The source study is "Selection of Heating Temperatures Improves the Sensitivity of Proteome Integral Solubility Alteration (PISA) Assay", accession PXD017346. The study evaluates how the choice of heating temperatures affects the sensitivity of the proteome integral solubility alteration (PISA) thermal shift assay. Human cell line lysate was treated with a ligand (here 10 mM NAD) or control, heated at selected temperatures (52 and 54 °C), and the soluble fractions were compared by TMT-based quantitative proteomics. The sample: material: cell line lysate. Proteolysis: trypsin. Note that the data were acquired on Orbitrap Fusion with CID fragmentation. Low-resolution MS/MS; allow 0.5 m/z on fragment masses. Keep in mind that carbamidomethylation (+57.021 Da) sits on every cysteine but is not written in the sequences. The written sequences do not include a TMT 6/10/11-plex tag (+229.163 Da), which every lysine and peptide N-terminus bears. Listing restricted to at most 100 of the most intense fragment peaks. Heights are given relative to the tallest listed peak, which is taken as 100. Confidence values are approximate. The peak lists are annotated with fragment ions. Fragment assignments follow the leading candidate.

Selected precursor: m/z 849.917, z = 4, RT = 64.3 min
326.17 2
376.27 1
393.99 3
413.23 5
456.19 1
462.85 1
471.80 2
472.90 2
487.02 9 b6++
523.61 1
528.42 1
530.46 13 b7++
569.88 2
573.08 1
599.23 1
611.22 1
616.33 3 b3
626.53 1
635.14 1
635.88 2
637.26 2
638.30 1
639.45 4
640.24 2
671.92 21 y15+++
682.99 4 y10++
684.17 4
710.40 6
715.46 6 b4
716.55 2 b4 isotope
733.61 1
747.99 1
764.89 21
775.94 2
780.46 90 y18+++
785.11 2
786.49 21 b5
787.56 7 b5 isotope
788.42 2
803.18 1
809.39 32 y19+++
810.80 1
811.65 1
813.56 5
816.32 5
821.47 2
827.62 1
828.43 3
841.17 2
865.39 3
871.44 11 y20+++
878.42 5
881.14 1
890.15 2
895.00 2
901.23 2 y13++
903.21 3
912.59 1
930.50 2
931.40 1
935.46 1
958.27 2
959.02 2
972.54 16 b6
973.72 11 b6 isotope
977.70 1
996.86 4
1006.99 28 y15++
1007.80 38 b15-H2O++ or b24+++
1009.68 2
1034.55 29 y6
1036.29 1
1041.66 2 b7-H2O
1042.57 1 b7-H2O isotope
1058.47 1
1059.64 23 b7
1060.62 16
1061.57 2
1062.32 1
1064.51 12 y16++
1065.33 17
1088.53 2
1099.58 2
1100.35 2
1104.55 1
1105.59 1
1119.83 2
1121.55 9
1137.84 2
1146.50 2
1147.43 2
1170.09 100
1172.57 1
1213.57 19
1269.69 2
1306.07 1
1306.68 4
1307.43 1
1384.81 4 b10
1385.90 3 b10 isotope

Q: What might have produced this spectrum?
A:
1. LLCVAWSPLDPDCIYSGADDFCVHK: 0.98

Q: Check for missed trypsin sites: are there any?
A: No, none.

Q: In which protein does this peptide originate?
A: Gem-associated protein 5 (GEMIN5, Q8TEQ6), residues 685 to 709.

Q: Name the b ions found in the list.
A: b3, b4, b5, b6, b7 and b10.